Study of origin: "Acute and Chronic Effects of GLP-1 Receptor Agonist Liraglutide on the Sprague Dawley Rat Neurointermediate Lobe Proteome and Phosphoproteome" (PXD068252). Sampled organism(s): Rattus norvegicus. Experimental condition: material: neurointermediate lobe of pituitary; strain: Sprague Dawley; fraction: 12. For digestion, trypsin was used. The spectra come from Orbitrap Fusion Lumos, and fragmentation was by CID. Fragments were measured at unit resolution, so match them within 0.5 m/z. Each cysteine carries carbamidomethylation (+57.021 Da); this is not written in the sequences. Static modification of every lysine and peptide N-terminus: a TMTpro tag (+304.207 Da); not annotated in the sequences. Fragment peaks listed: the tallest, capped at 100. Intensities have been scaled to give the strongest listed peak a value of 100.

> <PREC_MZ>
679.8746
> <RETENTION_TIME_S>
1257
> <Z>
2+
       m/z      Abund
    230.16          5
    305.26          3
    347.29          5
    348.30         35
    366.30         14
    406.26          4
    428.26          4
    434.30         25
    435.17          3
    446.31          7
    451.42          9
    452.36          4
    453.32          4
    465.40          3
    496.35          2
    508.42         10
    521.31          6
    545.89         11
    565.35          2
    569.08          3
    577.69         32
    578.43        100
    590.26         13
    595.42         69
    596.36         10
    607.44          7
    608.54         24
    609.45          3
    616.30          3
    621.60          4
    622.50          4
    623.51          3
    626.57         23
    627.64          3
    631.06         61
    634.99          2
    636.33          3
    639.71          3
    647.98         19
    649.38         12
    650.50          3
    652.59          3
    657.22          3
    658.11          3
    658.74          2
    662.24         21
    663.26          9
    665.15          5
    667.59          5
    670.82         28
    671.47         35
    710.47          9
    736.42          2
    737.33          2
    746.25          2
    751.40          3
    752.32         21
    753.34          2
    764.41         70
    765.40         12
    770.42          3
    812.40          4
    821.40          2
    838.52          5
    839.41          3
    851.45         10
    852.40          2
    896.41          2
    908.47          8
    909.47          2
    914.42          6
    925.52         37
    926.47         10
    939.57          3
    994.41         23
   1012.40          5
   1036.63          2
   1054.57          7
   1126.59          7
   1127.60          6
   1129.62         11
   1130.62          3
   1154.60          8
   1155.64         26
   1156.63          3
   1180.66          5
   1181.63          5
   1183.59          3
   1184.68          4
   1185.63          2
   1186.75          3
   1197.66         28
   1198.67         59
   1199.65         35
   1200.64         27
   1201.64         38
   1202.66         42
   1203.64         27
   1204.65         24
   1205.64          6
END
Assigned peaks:
451.42	y1 +K
508.42	y2 +G
595.42	y3 +S
710.47	y4 +D
838.52	y5 +Q
925.52	y6 +S
434.30	b1 +E
521.31	b2 +S
649.38	b3 +Q
764.41	b4 +D
851.45	b5 +S
908.47	b6 +G
578.43	y3-NH3
406.26	a1
670.82	parent-H2O 2+
435.17	b1 isotope
596.36	y3 isotope
650.50	b3 isotope
765.40	b4 isotope
839.41	y5 isotope
852.40	b5 isotope
909.47	b6 isotope
926.47	y6 isotope
Candidate peptides:
#1 ESQDSGK [confident]
Chemical formula: C44[13C]14H97N11[15N]4O21 | Error: +0.9 ppm | Intensity explained: 34% | Cleavages seen: 6 of 6 | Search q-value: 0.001 | Order not shown by the fragments: none